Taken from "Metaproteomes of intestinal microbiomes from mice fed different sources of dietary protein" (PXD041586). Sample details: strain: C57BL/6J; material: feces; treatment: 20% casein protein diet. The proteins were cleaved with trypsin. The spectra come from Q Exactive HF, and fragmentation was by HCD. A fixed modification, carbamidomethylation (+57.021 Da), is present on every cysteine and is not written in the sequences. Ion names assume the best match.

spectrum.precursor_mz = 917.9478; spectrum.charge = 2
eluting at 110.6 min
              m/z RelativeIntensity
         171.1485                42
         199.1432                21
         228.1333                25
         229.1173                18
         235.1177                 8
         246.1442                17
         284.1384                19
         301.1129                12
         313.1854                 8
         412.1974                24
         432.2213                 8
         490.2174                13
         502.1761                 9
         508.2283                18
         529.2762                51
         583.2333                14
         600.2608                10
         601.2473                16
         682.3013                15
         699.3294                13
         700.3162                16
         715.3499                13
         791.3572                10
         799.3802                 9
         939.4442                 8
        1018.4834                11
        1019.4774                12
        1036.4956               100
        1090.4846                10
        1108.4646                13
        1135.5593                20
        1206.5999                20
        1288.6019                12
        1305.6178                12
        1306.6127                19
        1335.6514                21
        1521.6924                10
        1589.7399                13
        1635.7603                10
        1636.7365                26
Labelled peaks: y9+ (1036.4956) | y10+ (1135.5593) | y11+ (1206.5999) | y12+ (1335.6514) | b6+ (700.3162) | b7+ (799.3802) | b11+ (1288.6019) | y9-H2O+ (1018.4834) | y9-NH3+ (1019.4774) | b6-H2O+ (682.3013)
Suggested sequence: EEQIEAVNSKCASLEK
Probability: 0.90
Elemental formula: C75H127N21O30S
Theoretical neutral mass: 1833.8778 Da
Intensity explained: 33%
Precursor neutral mass: 1833.881 Da
Termini: one end was not made by the enzyme
Order not shown by the fragments: E1-I4, N8-C11, A12-K16